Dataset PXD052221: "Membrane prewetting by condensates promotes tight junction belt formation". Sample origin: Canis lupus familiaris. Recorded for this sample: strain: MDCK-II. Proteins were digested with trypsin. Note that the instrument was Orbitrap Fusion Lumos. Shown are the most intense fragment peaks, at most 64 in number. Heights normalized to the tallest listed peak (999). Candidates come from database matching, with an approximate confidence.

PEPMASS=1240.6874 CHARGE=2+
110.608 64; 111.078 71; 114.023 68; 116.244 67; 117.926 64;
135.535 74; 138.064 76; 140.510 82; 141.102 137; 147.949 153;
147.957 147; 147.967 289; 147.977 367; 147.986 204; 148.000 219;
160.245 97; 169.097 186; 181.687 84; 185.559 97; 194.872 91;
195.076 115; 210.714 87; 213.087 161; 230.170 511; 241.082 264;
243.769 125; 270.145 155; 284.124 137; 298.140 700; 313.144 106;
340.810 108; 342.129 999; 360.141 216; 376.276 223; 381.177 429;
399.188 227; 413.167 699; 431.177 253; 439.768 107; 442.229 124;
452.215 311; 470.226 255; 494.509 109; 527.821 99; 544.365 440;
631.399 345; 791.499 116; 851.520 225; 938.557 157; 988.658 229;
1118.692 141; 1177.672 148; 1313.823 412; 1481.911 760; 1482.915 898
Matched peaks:
mz,ion
376.276,y1
544.365,y3
631.399,y4
988.658,y5
1313.823,y8
1481.911,y10
360.141,b3
431.177,b4
241.082,b2-H2O
342.129,b3-H2O
413.167,b4-H2O
270.145,TAP internal
298.140,PAE internal
399.188,ETAP internal
470.226,PAETA internal
851.520,PAPVEK(+229.16) internal
230.170,cleaved tag
1482.915,y10 iso1
Assignment: (+42.01)-SETAPAETAVPAPVEK(+229.16)SPAK(+229.16) (confidence 90%)
Intensity explained: 60%; Taxon: Canis lupus; Measured neutral mass: 2479.360 Da